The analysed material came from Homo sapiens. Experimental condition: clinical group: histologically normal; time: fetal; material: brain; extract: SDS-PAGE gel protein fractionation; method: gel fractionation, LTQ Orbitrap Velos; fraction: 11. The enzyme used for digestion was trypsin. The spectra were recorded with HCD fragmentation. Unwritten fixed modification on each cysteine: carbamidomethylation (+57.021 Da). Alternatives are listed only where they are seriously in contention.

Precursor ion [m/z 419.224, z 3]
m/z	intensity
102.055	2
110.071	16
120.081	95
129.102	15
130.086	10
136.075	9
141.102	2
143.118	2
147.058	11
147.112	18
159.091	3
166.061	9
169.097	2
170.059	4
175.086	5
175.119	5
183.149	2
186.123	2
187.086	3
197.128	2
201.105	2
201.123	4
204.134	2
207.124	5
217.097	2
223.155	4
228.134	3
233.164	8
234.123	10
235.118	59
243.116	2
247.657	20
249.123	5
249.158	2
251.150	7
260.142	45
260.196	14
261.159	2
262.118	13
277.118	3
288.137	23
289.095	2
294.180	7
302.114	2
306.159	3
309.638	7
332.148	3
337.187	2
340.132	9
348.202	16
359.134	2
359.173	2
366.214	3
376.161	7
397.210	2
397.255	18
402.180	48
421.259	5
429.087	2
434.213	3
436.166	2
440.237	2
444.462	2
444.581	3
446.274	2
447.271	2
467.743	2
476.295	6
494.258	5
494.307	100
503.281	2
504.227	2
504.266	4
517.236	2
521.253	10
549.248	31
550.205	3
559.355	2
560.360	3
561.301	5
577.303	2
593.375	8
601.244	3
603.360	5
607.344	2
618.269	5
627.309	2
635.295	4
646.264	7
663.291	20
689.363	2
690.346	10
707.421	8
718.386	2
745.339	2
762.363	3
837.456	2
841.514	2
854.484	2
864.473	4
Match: (carb)-MLNFNVPHIK 99%
Modifications: carbamylation on the N-terminus | Molecular formula: C57H90N16O14S | Taxon: Homo sapiens | Precursor neutral mass: 1254.650 Da | Residues the ladder does not order: M1-L2
Identified fragments: 147.11 y1, 260.20 y2, 397.26 y3, 494.31 y4, 247.66 y4²⁺, 593.38 y5, 707.42 y6, 854.48 y7, 288.14 b2, 402.18 b3, 549.25 b4, 663.29 b5, 762.36 b6, 129.10 y1-H2O, 130.09 y1-NH3, 476.30 y4-H2O, 837.46 y7-NH3, 646.26 b5-NH3, 745.34 b6-NH3, 147.06 a1, 260.14 a2, 521.25 a4, 635.30 a5, 197.13 internal VP, 207.12 internal PH-CO, 223.16 internal HI-CO, 228.13 internal LN, 234.12 internal NF-CO, 235.12 internal PH, 251.15 internal HI, 262.12 internal NF, 348.20 internal PHI, 376.16 internal NFN, 447.27 internal VPHI, 110.07 imm H, 120.08 imm F